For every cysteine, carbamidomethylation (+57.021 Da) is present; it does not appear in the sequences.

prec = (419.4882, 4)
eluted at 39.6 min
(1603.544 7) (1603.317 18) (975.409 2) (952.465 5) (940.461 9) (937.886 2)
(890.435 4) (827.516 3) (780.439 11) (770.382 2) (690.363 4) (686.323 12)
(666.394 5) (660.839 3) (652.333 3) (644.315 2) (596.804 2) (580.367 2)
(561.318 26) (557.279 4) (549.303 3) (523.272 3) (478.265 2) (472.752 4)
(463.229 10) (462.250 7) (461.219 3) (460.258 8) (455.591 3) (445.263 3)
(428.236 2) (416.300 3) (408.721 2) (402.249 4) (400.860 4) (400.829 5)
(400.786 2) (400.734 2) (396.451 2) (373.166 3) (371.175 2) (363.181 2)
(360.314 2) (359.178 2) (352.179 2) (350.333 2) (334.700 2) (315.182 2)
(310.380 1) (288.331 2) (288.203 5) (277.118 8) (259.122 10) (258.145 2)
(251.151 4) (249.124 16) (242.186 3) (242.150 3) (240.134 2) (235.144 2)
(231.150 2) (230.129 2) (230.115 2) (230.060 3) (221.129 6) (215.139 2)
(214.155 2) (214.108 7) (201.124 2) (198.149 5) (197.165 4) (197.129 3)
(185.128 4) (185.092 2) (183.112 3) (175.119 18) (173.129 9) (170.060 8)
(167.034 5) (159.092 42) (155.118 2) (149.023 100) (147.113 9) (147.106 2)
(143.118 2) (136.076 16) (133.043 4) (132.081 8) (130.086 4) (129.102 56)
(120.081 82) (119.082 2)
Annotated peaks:
y1	175.119
y3	445.263
y5++	352.179
y6++	408.721
y7++	472.752
y8++	523.272
y9++	596.804
y10++	660.839
b2	242.186
y3-NH3	428.236
y4-NH3	557.279
y5-NH3	686.323
y10-NH3++	652.333
imm F	120.081
Candidates, best first:
* IKIQFTQLEENRR, confident, 99%
PTMs: none; Formula: C73H123N23O22; Error: +1.4 ppm; Matched intensity: 21%; Bonds covered: 9 of 12; Organism: Schistosoma mansoni; Residues the ladder does not order: I1-K2, N11-R12
Probable second peptide in the scan: FEVVMGR (2+, m/z 419.22): b2 277.118, y3 363.181, y4 462.250, y5 561.318, y6 690.363

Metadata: Taxon: Schistosoma mansoni. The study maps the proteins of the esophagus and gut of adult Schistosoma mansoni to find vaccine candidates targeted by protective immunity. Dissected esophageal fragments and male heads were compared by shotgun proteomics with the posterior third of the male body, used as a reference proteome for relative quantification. Recorded for this sample: material: esophageal fragment; time: adult, 45 days after mouse infection. The proteins had been digested by trypsin.